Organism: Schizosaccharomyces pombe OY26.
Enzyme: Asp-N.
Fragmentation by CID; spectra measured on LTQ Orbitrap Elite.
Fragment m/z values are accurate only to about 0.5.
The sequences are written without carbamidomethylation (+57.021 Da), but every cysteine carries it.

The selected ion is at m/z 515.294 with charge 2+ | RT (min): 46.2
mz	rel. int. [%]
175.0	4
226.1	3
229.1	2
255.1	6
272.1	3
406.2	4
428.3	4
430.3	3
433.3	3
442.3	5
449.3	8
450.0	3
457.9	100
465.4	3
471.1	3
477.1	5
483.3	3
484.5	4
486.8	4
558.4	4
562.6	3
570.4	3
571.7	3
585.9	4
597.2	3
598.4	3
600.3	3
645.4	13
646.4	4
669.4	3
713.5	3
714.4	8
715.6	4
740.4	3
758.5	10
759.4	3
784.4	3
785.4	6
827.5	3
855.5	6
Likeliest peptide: DRISQLAAR (confident)
Mods: none | Chemical formula: C42H76N16O14 | Calculated monoisotopic mass: 1028.5727 Da | Matched intensity: 66% | Backbone bonds with an ion: 8 of 8 | Protein: Coatomer subunit beta (sec26, Q9UUF7) | Location: 299-307 | Observed mass: 1028.573 Da | Order taken from the database: none
Annotated peaks:
175.0 y1
229.1 y2-NH3
255.1 b2-NH3
272.1 b2
430.3 y4
457.9 y8 2+
558.4 y5
600.3 b5
645.4 y6
646.4 y6 isotope
713.5 b6
740.4 y7-H2O
758.5 y7
759.4 y7 isotope
784.4 b7
827.5 a8
855.5 b8